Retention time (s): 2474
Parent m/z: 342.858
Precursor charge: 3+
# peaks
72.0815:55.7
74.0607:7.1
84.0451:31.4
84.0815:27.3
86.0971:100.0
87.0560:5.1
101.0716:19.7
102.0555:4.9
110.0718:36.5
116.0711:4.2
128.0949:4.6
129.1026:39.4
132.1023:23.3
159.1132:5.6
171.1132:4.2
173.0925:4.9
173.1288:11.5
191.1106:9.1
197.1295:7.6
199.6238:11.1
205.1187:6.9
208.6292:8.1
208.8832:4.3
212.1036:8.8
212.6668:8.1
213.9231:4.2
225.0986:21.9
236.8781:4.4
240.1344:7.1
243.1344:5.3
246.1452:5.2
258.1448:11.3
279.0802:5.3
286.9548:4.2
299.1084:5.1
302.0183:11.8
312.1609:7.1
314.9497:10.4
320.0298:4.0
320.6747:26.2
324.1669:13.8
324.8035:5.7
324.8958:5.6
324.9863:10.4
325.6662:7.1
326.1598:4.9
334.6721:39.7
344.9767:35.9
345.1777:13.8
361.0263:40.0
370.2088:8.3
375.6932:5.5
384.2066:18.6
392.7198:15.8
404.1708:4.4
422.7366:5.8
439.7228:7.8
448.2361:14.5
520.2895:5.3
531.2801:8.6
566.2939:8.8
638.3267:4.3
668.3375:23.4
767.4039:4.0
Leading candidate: KESVSHVQL
How sure: secure, 99%
Modifications: none
Intensity explained: 58%
Bond coverage: 6 of 8
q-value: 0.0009
Taxon: Homo sapiens
Observed mass: 1025.552 Da
Identified fragments:
| m/z | ion |
|---|---|
| 72.0815 | V immonium |
| 84.0451 | E-H2O immonium |
| 84.0815 | K-NH3 immonium |
| 86.0971 | L/I immonium |
| 101.0716 | Q immonium |
| 102.0555 | E immonium |
| 110.0718 | H immonium |
| 132.1023 | y1 |
| 173.0925 | b3(2+) |
| 225.0986 | internal SH |
| 240.1344 | b2-H2O |
| 243.1344 | y2-NH3 |
| 258.1448 | b2 |
| 324.1669 | internal VSH |
| 325.6662 | b6-H2O(2+) |
| 326.1598 | b6-NH3(2+) |
| 334.6721 | b6(2+) |
| 345.1777 | b3 |
| 375.6932 | b7-NH3(2+) |
| 384.2066 | b7(2+) |
| 439.7228 | b8-NH3(2+) |
| 448.2361 | b8(2+) |
| 531.2801 | b5 |
| 566.2939 | y5-NH3 |
| 668.3375 | b6 |
| 767.4039 | b7 |

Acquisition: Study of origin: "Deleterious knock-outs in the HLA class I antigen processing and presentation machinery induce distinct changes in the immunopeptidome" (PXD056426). The sample was obtained from Homo sapiens. Experimental condition: strain: HAP1; material: cultured cells; extract: HLA class I immunopeptides (W6/32 immunoprecipitation). No protease digestion was performed before the peptides were measured. Fragmentation: HCD; instrument: Q Exactive HF.